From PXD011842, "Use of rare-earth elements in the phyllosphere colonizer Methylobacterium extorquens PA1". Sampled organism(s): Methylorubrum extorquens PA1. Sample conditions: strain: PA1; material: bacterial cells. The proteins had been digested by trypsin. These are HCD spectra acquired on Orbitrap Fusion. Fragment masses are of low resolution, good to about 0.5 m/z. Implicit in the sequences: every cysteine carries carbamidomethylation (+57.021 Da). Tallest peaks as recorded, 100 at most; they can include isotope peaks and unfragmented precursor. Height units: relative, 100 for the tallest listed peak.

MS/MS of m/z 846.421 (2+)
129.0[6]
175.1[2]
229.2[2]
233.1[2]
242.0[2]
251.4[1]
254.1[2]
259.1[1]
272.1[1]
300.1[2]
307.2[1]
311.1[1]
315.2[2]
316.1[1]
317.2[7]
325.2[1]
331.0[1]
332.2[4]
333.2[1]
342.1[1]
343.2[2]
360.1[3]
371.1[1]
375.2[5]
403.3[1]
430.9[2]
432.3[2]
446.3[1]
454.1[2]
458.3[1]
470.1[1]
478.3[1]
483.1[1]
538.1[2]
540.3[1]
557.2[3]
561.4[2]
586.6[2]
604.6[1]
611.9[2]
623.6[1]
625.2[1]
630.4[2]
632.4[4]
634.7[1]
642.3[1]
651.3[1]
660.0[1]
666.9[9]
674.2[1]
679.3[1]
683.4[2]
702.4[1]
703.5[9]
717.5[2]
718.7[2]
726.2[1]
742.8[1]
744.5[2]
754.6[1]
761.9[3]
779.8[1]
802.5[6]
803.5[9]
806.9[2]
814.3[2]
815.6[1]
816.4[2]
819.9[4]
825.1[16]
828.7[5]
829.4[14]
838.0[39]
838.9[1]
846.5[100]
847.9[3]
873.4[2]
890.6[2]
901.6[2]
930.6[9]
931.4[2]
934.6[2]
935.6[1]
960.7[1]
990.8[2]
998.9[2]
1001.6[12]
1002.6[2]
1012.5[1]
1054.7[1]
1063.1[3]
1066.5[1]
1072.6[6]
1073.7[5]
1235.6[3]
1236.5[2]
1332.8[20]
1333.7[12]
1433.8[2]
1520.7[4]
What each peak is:
m/z 175.1: y1
m/z 317.2: y3
m/z 432.3: y4
m/z 561.4: y5
m/z 632.4: y6
m/z 703.5: y7
m/z 802.5: y8
m/z 930.6: y9
m/z 1001.6: y10
m/z 1072.6: y11
m/z 1235.6: y12
m/z 1332.8: y13
m/z 666.9: y13++
m/z 1433.8: y14
m/z 1520.7: y15
m/z 890.6: b8
m/z 229.2: y2-NH3
m/z 343.2: b3-NH3
m/z 744.5: b7-H2O
m/z 873.4: b8-NH3
m/z 332.2: a3
m/z 931.4: y9 13C
m/z 1002.6: y10 13C
m/z 1073.7: y11 13C
m/z 1236.5: y12 13C
m/z 1333.7: y13 13C
Candidate: K[Carbamyl]STPYAAQVAAEDAAR (confidence 0.50); else [Carbamyl]-KSTPYAAQVAAEDAAR (confidence 0.40)
Positional isomers that this scan does not fully resolve.